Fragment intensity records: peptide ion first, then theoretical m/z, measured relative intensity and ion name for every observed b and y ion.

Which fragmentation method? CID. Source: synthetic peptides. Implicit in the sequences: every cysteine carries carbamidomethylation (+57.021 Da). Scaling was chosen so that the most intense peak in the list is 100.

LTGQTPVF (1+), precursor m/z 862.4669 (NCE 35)
362.207;52.2 "y3"
400.219;7.2 "b4"
463.255;44.9 "y4"
501.267;95.7 "b5"
591.314;4.3 "y5"
598.320;4.3 "b6"
648.335;13.0 "y6"
697.388;100.0 "b7"
749.383;5.8 "y7"

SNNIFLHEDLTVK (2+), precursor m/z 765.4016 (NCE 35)
246.181;2.0 "y2"
316.125;10.0 "b3"
347.229;5.0 "y3"
421.224;2.0 "y7++"
429.209;10.0 "b4"
460.313;17.0 "y4"
551.301;5.0 "y9++"
575.340;9.0 "y5"
576.278;7.0 "b5"
607.843;7.0 "y10++"
642.815;4.0 "b11++"
664.864;20.0 "y11++"
689.362;7.0 "b6"
692.349;1.0 "b12++"
704.383;23.0 "y6"
721.886;4.0 "y12++"
826.421;12.0 "b7"
841.441;62.0 "y7"
954.525;45.0 "y8"
955.463;24.0 "b8"
1070.490;26.0 "b9"
1101.594;100.0 "y9"
1183.574;10.0 "b10"
1214.678;10.0 "y10"
1284.622;7.0 "b11"
1328.721;3.0 "y11"
1383.690;8.0 "b12"

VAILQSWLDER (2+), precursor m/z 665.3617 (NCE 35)
284.197;31.0 "b3"
304.162;31.0 "y2"
397.281;25.0 "b4"
403.196;2.0 "y6++"
419.188;43.0 "y3"
467.225;5.0 "y7++"
523.767;10.0 "y8++"
525.340;27.0 "b5"
532.273;32.0 "y4"
580.309;65.0 "y9++"
612.372;26.0 "b6"
615.828;3.0 "y10++"
718.352;37.0 "y5"
798.451;14.0 "b7"
805.384;100.0 "y6"
911.535;22.0 "b8"
933.442;68.0 "y7"
1026.562;18.0 "b9"
1046.526;39.0 "y8"
1155.604;11.0 "b10"
1159.611;13.0 "y9"

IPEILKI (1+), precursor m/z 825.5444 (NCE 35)
260.197;4.0 "y2"
340.187;49.0 "b3"
373.281;7.0 "y3"
453.271;77.0 "b4"
486.365;11.0 "y4"
566.355;70.0 "b5"
615.408;8.0 "y5"
694.450;100.0 "b6"
712.460;65.0 "y6"